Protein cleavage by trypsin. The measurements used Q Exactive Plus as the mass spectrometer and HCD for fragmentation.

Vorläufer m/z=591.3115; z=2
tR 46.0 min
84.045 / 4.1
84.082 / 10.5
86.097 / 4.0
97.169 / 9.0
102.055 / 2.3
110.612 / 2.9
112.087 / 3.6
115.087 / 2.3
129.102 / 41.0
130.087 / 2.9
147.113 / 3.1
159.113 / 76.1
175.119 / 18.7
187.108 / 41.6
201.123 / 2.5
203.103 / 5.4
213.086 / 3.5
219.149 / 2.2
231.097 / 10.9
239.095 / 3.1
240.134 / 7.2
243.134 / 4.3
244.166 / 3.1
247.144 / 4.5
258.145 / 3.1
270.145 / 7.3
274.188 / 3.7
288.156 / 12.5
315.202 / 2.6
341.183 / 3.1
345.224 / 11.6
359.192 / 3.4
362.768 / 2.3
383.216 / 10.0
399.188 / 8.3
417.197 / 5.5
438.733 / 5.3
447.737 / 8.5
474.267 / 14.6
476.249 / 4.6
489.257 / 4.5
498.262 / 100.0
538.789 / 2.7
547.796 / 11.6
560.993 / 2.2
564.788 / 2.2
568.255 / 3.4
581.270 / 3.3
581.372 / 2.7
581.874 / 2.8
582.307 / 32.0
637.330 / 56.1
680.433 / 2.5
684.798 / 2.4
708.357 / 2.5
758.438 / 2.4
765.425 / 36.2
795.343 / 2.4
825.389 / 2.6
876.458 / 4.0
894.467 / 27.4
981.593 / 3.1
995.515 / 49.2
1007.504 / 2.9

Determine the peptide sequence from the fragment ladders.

The precursor appears at m/z 591.3115 with charge 2+; its neutral mass is 1180.608 Da.

y series, reading in from the C-terminus, initial value water plus a proton (19.018):
y1 175.119: +156.101 = R
y2 274.188: +99.069 = V
y3 345.224: +71.036 = A
y4 474.267: +129.043 = E
y5 637.330: +163.063 = Y
y6 765.425: +128.095 = K
y7 894.467: +129.042 = E
y8 995.515: +101.048 = T
What is left from the last y ion to MH+: 186.10 = possibly S + V

b ladder (N-terminus first), start = proton (1.007):
b2 187.108: +186.101 = possibly S + V
b3 288.156: +101.048 = T
b4 417.197: +129.041 = E
b6 708.357: +291.160 = possibly K + Y
b? 1007.504: +299.147 = possibly L/I + W
Spacing between the final b ion and MH+ minus water: 156.10 = R

Result: <gap 186.101>TEKYEAVR, incomplete where a mass is shown.

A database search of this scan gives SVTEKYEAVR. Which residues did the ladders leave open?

186.101: SV, 186.100 by calculation
The peptide's calculated mass is 1180.609 Da.

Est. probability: 0.99
Peaks accounted for:
| m/z | ion |
|---|---|
| 498.262 | y8++ |
| 159.113 | a2 |
| 637.330 | y5 |
| 995.515 | y8 |
| 187.108 | b2 |
| 765.425 | y6 |
| 582.307 | p-H2O++ |
| 894.467 | y7 |
| 175.119 | y1 |
| 474.267 | y4 |
| 288.156 | b3 |
| 345.224 | y3 |
| 547.796 | y9++ |
| 231.097 | int TE |
| 84.082 | immonium K-NH3 |
| 383.216 | y6++ |
| 447.737 | y7++ |
| 399.188 | b4-H2O |
| 270.145 | b3-H2O |
| 240.134 | int EK-H2O |
| 417.197 | b4 |
| 203.103 | int TE-CO |
| 438.733 | y7-H2O++ |
| 489.257 | y8-H2O++ |
| 84.045 | immonium E-H2O |
| 876.458 | y7-H2O |
| 274.188 | y2 |
| 112.087 | immonium R-NH3 |
| 213.086 | int TE-H2O |
| 359.192 | int TEK |
| 258.145 | int EK |
| 341.183 | int TEK-H2O |
| 1007.504 | b9 |
| 538.789 | y9-H2O++ |
| 201.123 | int VT |
| 708.357 | b6 |
| 102.055 | immonium E |